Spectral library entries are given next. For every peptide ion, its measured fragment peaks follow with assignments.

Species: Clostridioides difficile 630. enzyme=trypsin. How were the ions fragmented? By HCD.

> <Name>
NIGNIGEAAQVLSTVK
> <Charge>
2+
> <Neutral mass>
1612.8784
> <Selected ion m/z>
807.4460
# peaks
120.0806,42 | 130.0855,47 "y1-17" | 141.1024,44 | 147.1125,53 "y1" | 155.1178,76 | 172.0719,81 "int GN" | 183.1124,85 | 200.1393,999 "a2"
228.1339,595 "b2" | 239.3962,42 | 285.1562,278 "b3" | 347.2325,52 "y3" | 382.1713,155 "b4-17" | 399.1995,327 "b4" | 434.2593,78 "y4" | 478.2341,52
484.2871,46 "a5" | 512.2828,163 "b5" | 541.6794,85 | 547.3459,69 "y5" | 755.9232,42 | 756.5948,47 | 756.7068,90 | 756.8345,54
767.1412,48 | 774.4684,53 "y7" | 819.7162,130 | 845.5046,135 "y8" | 916.5432,200 "y9" | 1045.5712,141 "y10" | 1046.5955,128 | 1080.2913,50
1102.6055,755 "y11" | 1103.6160,887 "y11 M+1" | 1113.6053,61 | 1215.6853,71 "y12" | 1216.6846,147 | 1369.7191,65 "y14-17" | 1386.7493,206 "y14" | 1387.7439,319 "y14 M+1"
Estimated probability: 99%

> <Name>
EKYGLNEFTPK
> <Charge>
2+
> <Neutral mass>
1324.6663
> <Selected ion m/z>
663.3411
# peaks
102.0551,51 "a1" | 120.4164,51 | 124.8495,50 | 129.1024,999 "y1-18" | 139.0868,59 | 146.7128,57 | 147.1128,189 "y1" | 155.4973,45
186.1246,70 | 187.1443,94 | 222.1247,207 | 226.1546,67 "y2-18" | 240.1346,367 "b2-18" | 244.1653,415 "y2" | 301.1536,108 | 332.4364,55
391.1630,63 "int NEF" | 421.2055,69 "b3" | 439.3596,64 | 445.9807,52 | 654.8340,65 "parent-17^2" | 668.3520,65 | 716.5151,57 | 735.3801,67 "y6"
814.4665,486 | 905.4694,211 "y8" | 913.5269,68 | 932.4275,74 | 1029.5431,82 | 1068.5419,235 "y9" | 1069.5382,244 "y9 M+1" | 1141.6576,87
1334.1451,58
Estimated probability: 99%